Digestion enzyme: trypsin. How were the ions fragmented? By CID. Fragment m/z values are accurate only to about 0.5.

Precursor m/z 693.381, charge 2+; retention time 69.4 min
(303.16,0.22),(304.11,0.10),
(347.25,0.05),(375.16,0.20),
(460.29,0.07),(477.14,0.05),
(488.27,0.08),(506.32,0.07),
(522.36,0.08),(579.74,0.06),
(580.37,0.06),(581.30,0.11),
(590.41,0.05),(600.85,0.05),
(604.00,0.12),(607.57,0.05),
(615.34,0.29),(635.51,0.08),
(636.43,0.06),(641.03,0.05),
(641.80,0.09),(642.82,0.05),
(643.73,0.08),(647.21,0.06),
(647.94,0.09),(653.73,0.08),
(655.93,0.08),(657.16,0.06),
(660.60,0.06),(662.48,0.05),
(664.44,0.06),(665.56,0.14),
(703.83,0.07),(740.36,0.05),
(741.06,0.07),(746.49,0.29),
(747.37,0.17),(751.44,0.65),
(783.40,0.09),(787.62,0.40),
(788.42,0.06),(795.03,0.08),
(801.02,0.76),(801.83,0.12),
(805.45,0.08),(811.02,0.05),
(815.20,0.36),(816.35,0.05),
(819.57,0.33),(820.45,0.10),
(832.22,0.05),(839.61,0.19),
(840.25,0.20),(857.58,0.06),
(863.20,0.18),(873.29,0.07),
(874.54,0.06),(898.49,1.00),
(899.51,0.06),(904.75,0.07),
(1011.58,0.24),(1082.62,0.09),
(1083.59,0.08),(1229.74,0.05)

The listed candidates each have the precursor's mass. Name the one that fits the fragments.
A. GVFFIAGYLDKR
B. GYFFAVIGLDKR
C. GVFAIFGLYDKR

Select C (GVFAIFGLYDKR). Matched b and y ion counts: 9 for A, 3 for B and 15 for C.

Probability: 0.99
Annotated peaks:
y2: 303.16
a4: 347.25
b4: 375.16
a5: 460.29
b5: 488.27
y8++: 506.32
y4: 581.30
y10++: 615.34
a7: 664.44
y6: 751.44
b8: 805.45
y7: 898.49
y7 isotope: 899.51
y8: 1011.58
y9: 1082.62
b10: 1083.59
y10: 1229.74